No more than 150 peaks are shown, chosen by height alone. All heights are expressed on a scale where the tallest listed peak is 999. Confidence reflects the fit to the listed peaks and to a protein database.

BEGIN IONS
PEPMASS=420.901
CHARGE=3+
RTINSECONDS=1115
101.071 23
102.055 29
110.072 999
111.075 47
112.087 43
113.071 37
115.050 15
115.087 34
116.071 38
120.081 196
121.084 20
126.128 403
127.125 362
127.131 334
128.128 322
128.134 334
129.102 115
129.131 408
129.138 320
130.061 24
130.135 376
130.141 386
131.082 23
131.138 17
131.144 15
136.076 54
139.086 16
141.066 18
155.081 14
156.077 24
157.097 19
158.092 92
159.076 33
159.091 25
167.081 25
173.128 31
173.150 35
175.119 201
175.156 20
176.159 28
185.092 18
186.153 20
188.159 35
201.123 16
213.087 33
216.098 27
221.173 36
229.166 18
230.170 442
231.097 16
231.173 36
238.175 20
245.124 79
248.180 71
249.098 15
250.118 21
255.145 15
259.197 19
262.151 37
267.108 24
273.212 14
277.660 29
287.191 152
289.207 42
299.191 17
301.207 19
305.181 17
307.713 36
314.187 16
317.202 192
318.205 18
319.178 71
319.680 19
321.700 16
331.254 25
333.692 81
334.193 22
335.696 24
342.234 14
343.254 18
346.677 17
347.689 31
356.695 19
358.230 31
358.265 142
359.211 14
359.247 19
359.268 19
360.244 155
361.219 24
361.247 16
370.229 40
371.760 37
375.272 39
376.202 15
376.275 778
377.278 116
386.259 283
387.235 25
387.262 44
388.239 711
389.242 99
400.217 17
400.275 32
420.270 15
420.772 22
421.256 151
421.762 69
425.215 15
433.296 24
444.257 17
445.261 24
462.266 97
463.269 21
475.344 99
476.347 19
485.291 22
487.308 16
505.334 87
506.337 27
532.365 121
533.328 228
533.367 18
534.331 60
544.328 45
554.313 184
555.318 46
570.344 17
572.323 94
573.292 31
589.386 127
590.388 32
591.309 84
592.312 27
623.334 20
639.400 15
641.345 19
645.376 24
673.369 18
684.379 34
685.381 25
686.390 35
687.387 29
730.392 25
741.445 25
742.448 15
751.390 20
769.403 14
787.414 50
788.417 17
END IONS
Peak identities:
mz,ion
175.119,y1 +R
262.151,y2 +S
361.219,y3 +V
462.266,y4 +T
591.309,y5 +Q(deam)
287.191,b1 +(tmt)-G
386.259,b2 +V
533.328,b3 +F
335.696,b4++ +H
400.217,b5++ +Q(deam)
158.092,y1-NH3
245.124,y2-NH3
444.257,y4-H2O
259.197,a1
358.265,a2
505.334,a3
110.072,H immonium
112.087,R-NH3 immonium
120.081,F immonium
230.170,cleaved tag
126.128,reporter ion
127.125,reporter ion
127.131,reporter ion
128.128,reporter ion
128.134,reporter ion
129.131,reporter ion
129.138,reporter ion
130.135,reporter ion
130.141,reporter ion
131.138,reporter ion
131.144,reporter ion
111.075,H immonium isotope
121.084,F immonium isotope
231.173,cleaved tag isotope
359.268,a2 isotope
387.262,b2 isotope
463.269,y4 isotope
506.337,a3 isotope
534.331,b3 isotope
592.312,y5 isotope
Assignment: (tmt)-GVFHQ(deam)TVSR
Assignment confidence: 0.99
Modifications: a TMT 6/10/11-plex tag on the N-terminus and deamidation on Q5
Chemical formula: C53[13C]4H90N15[15N]O16
Calculated monoisotopic mass: 1259.6825 Da
Explained intensity: 55%
Bonds covered: 8 of 8
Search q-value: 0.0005
Protein match: Collagen alpha-1(VI) chain (COL6A1, P12109)
Protein positions: 1015-1023
Protein's organism: Homo sapiens
Neutral mass: 1259.681 Da

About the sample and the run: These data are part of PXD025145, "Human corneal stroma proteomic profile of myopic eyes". Sample: Homo sapiens. Sample details: run type: fraction series; material: corneal stroma tissue (surgical lenticule); clinical group: myopia; tmt channels: low myopia (3 pools) and high myopia (3 pools); fraction: fraction 8. The peptides come from proteins digested with trypsin. Instrument: Q Exactive, HCD.